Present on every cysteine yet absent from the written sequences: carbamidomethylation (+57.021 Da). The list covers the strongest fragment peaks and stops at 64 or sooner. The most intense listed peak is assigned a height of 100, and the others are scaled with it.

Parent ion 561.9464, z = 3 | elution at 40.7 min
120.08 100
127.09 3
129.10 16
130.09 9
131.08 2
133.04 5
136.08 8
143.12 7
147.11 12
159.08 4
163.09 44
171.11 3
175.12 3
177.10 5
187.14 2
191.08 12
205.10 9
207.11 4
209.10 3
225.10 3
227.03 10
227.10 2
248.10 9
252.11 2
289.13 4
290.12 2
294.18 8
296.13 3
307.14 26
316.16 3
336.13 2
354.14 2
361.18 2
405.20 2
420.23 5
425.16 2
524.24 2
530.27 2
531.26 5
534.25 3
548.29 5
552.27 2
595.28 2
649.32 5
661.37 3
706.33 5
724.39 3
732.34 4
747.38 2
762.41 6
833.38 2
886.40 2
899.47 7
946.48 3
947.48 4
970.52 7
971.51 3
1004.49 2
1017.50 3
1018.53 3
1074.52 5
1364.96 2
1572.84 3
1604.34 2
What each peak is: 120.08 [F immonium], 129.10 [y1-18], 130.09 [y1-17], 133.04 [C(cam) immonium], 143.12 [int GL-28], 147.11 [y1], 163.09 [a1], 171.11 [int GL], 191.08 [b1], 209.10 [int HA], 225.10 [int SH], 248.10 [b2], 289.13 [y2-18], 290.12 [y2-17], 296.13 [int SHA], 307.14 [y2], 336.13 [int ESH-18], 354.14 [int ESH], 361.18 [b3], 420.23 [y3], 530.27 [y4-18], 531.26 [y4-17], 548.29 [y4], 661.37 [y5], 747.38 [y13^2], 762.41 [y6], 899.47 [y7], 970.52 [y8]
Interpretation: (carb)-FGLESHAHTIQICK
Estimated probability: 90%
Alternative assignments: -
Modifications: carbamylation on the N-terminus | Matched intensity: 70% | Bonds covered: 11 of 13 | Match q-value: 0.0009 | Order not fixed by the main ion series: E4-H6

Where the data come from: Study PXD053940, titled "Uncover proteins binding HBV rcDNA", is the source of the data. organism=Homo sapiens. Recorded for this sample: strain: HepG2-NTCP-K7; material: cell extract; time: 5 min; extract: streptavidin bead pull-down, urea elution. The proteins underwent trypsin digestion. Setup: Orbitrap Exploris 480, HCD.